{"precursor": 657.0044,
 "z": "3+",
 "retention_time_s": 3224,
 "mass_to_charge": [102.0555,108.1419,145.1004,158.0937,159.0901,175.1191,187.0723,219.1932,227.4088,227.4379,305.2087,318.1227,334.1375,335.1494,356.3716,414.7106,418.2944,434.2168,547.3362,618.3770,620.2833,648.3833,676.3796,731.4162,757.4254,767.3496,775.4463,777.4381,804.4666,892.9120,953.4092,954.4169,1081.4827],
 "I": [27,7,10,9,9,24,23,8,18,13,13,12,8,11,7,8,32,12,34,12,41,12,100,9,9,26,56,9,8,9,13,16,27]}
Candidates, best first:
1. (itraq8)-IEEVIGAGEFGEVC(cam)R - 0.99
Monoisotopic mass: 1967.9929 Da
Precursor mass error: -0.8 ppm
Cleavages seen: 11 of 14
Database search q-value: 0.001
Residues whose order the peaks leave open: G6-A7, G8-E9, G11-E12
Peak assignments:
102.0555  immonium E
158.0937  y_1-NH3
175.1191  y_1
187.0723  internal GE
318.1227  y_2-NH3
334.1375  internal GEF
335.1494  y_2
418.2944  b_1
434.2168  y_3
547.3362  b_2
620.2833  y_5
648.3833  a_3
676.3796  b_3
757.4254  b_4-H2O
767.3496  y_6
775.4463  b_4
953.4092  y_8
954.4169  y_8 iso1
1081.4827  y_10

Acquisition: Sample species: Capra hircus. Experimental condition: strain: Anhui white goat; material: ovary; itraq mix: prepubertal and pubertal ovaries. Proteolytic enzyme: trypsin. What were the spectra measured on? Q Exactive HF.